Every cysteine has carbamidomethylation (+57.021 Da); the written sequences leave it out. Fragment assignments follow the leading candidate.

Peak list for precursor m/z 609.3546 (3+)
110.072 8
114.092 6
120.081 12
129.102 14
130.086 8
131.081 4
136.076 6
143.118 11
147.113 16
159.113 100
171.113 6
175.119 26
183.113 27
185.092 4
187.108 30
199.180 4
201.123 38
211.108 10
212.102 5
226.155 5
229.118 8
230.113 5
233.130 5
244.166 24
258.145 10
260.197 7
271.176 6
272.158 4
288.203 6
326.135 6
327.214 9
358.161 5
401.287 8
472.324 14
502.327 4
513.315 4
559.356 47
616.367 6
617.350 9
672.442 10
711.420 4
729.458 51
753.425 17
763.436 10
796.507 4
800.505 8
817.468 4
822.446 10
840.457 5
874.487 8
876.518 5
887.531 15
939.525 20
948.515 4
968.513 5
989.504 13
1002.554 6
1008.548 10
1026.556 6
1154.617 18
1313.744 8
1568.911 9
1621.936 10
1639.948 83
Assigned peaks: 175.119: y1, 288.203: y2, 401.287: y3, 472.324: y4, 559.356: y5, 672.442: y6, 729.458: y7, 800.505: y8, 887.531: y9, 1002.554: y10, 1313.744: y13, 1568.911: y15, 1639.948: y16, 187.108: b2, 258.145: b3, 513.315: b5, 711.420: b7, 939.525: b9, 1026.556: b10, 1154.617: b12, 271.176: y2-NH3, 1621.936: y16-H2O, 1008.548: b10-H2O, 817.468: b17-H2O 2+, 159.113: a2, 143.118: internal VA-CO, 171.113: internal VA, 183.113: internal LS-H2O, 201.123: internal LS, 229.118: internal ID, 272.158: internal LSA, 327.214: internal AVR
Best hit: SVAVRPTIDSAGLSALIR
Match confidence: 99%
Other contenders: nothing close
Mods: none | Calculated monoisotopic mass: 1825.0421 Da | Precursor mass error: -0.1 ppm | Backbone bonds with an ion: 14 of 17 | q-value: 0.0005 | Precursor neutral mass: 1825.042 Da | Order not shown by the fragments: S1-V2, V4-R5, P6-T7

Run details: Organisms in this study: Spodoptera frugiperda and Trichoplusia ni. The sample: strain: Sf21; material: cells; extract: tryptic peptides, high pH reversed-phase prefractionated; method: MaxQuant Andromeda peak list, HCD FTMS. enzyme=trypsin. Note that fragments of known charge are reported as if singly charged.